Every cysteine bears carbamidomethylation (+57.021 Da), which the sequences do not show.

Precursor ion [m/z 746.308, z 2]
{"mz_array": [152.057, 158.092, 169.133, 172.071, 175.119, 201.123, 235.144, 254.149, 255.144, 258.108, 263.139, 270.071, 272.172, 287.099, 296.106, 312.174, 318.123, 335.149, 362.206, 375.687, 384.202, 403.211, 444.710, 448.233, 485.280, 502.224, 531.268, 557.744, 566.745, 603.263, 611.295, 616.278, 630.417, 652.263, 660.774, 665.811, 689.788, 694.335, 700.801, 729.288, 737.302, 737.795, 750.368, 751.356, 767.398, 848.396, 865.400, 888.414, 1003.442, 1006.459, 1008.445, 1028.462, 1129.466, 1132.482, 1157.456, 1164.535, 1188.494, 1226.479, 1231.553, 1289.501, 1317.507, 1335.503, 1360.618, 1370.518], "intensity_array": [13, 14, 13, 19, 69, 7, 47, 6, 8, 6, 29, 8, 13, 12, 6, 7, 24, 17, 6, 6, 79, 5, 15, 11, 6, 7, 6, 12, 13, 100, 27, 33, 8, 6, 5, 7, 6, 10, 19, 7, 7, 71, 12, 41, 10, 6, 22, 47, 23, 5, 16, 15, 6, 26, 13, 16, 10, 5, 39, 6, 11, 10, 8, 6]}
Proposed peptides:
#1 NGDCYDRYLCR: 99%
Calculated monoisotopic mass: 1490.6031 Da
Protein's organism: Ruegeria pomeroyi
Order not shown by the fragments: N1-G2, C4-D6
Fragment ions: y1 (175.119); y2 (335.149); y3 (448.233); y4 (611.295); y5 (767.398); y5++ (384.202); y8++ (603.263); y9++ (660.774); b2 (172.071); b3 (287.099); b9 (1157.456); b10 (1317.507); y1-NH3 (158.092); y2-NH3 (318.123); y5-NH3 (750.368); y5-NH3++ (375.687); y6-NH3 (865.400); y7-NH3 (1028.462); y8-NH3 (1188.494); y9-NH3++ (652.263); b3-NH3 (270.071); a9 (1129.466); a10 (1289.501); parent-H2O++ (737.302); parent-NH3++ (737.795)

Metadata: Species in the dataset: Alteromonas macleodii and Ruegeria pomeroyi DSS-3. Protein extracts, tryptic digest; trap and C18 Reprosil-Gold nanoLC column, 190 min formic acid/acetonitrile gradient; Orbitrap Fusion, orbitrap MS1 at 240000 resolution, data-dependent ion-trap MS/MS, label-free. The sample: strain: DSS-3; material: cells; medium: glucose + acetate. Enzymatic digestion was performed using trypsin. Acquisition was done on Orbitrap Fusion.